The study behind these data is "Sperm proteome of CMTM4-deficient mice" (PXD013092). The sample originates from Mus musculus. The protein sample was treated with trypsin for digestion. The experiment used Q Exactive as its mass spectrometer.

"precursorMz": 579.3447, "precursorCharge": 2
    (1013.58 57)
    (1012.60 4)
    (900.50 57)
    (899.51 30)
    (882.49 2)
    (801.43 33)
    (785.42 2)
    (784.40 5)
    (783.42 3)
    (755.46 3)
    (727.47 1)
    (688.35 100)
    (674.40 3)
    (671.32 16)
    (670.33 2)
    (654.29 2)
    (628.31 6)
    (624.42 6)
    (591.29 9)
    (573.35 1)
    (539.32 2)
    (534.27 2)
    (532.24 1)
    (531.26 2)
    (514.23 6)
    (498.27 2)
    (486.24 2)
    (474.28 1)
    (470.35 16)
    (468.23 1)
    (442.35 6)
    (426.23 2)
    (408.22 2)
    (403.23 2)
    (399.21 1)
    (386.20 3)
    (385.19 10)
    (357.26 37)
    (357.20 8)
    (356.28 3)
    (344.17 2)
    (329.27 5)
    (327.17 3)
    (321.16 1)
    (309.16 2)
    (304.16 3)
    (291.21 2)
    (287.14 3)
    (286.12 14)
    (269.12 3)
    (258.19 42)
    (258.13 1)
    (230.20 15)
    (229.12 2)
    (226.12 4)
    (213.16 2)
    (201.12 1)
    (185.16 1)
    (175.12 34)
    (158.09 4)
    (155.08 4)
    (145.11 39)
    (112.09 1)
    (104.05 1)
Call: [+144.1021]-LVLPGMVER
How sure: 70%
Competing matches: [+144.1021]-IVLPGMVER, 30%
These differ only by I and L, which have the same mass.
Precursor neutral mass: 1156.675 Da
What each peak is, assuming the first: Imm-M 104.05; Imm-R-NH3 112.09; tag ion 145.11; internal PG 155.08; y1-NH3 158.09; y1 175.12; internal VL-CO 185.16; internal VE-CO 201.12; internal VL 213.16; internal VE 229.12; a1 230.20; b1 258.19; internal PGM 286.12; y2-NH3 287.14; y2 304.16; a2 329.27; b2 357.26; internal PGMV 385.19; y3-NH3 386.20; internal LPGM 399.21; y3 403.23; a3 442.35; b3 470.35; internal PGMVE 514.23; y4 534.27; y5 591.29; b5 624.42; y6-H2O 670.33; y6-NH3 671.32; y6 688.35; a6 727.47; b6 755.46; y7-H2O 783.42; y7-NH3 784.40; y7 801.43; y8-H2O 882.49; y8 900.50